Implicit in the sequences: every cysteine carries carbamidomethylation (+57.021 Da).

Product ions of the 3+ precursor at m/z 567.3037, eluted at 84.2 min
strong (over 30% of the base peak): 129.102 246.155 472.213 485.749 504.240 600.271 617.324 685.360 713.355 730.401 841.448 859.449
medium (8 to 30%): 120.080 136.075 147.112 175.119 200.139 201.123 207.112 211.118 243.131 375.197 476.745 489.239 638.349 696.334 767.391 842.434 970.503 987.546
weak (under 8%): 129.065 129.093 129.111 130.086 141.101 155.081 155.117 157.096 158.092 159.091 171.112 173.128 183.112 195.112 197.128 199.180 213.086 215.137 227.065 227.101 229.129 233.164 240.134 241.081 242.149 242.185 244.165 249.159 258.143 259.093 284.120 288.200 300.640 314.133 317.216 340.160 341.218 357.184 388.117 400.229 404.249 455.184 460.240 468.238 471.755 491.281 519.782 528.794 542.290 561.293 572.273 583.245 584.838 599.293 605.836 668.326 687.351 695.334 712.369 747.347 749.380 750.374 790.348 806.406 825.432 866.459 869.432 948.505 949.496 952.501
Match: AREDQLKELLEEAR, 99%
Intensity explained: 71%
Backbone bonds with an ion: 11 of 13
Source protein: ATPeV1E (MEDL_6893, A0A8S3Q8I9)
Position in protein: 86-99
Organism: Mytilus edulis
Measured neutral mass: 1698.889 Da
Order taken from the database: A1-E3
Peak annotations:
immonium R	129.111
y1-NH3	158.092
y1	175.119
b2-NH3	211.118
int. EL-CO	215.137
y2-NH3	229.129
int. KE-H2O	240.134
int. EE-H2O	241.081
int. QL	242.149
int. LK	242.185
int. EL	243.131
y2	246.155
int. KE	258.143
int. EE	259.093
b5²⁺	300.640
b3-NH3	340.160
b3	357.184
y3	375.197
b4-NH3	455.184
b4	472.213
b8-H2O²⁺	476.745
b8²⁺	485.749
y4	504.240
b9²⁺	542.290
prec-H2O³⁺	561.293
a5	572.273
b5-NH3	583.245
b5	600.271
y10-H2O²⁺	605.836
y5	617.324
a6	685.360
b6-NH3	696.334
b6	713.355
y6	730.401
b7	841.448
y7	859.449
y8	987.546

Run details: Sample: Mytilus edulis. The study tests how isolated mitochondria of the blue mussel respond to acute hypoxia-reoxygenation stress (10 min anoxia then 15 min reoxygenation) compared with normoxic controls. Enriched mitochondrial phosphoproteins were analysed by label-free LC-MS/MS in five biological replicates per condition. Experimental condition: material: digestive gland mitochondria; extract: phosphoprotein enrichment; treatment: normoxic control. For digestion, trypsin was used. Data acquired on Q Exactive.